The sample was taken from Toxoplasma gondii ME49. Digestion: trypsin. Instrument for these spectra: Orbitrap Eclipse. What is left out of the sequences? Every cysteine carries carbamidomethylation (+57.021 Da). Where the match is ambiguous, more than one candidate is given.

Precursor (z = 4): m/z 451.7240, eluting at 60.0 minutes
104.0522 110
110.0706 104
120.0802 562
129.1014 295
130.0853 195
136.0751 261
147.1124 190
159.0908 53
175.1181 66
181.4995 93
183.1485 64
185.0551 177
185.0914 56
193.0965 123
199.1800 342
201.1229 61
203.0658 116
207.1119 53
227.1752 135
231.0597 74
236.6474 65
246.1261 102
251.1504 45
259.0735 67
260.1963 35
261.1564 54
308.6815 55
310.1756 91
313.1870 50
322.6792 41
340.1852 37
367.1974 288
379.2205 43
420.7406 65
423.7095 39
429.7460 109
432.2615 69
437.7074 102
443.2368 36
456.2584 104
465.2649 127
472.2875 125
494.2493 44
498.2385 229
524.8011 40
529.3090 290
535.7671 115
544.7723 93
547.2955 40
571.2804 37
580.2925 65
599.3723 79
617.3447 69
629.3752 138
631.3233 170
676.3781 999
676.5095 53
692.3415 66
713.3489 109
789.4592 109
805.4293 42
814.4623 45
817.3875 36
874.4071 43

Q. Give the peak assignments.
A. M immonium at 104.0522 | H immonium at 110.0706 | F immonium at 120.0802 | y1-18 at 129.1014 | y1-17 at 130.0853 | Y immonium at 136.0751 | y1 at 147.1124 | a2 at 203.0658 | b2 at 231.0597 | y2 at 310.1756 | int PSK at 313.1870 | y3 at 367.1974 | b8(2+) at 437.7074 | b9(2+) at 494.2493 | y4 at 498.2385 | b10-18(2+) at 535.7671 | b10(2+) at 544.7723 | b11-18(2+) at 571.2804 | b11(2+) at 580.2925 | int PPHLTA at 617.3447 | y11(2+) at 631.3233 | y7 at 817.3875 | b8 at 874.4071

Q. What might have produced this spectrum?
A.
1. DDPSKPPHLTAFMGYK | 0.99

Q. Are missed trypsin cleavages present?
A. Zero missed sites.

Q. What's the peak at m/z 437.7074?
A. m/z 437.7074 corresponds to b8(2+), i.e. the first 8 residues (DDPSKPPH), charge 2+.

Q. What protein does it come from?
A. Ribosomal protein RPL3 (RPL3, A0A125YQV2), residues 35 to 50.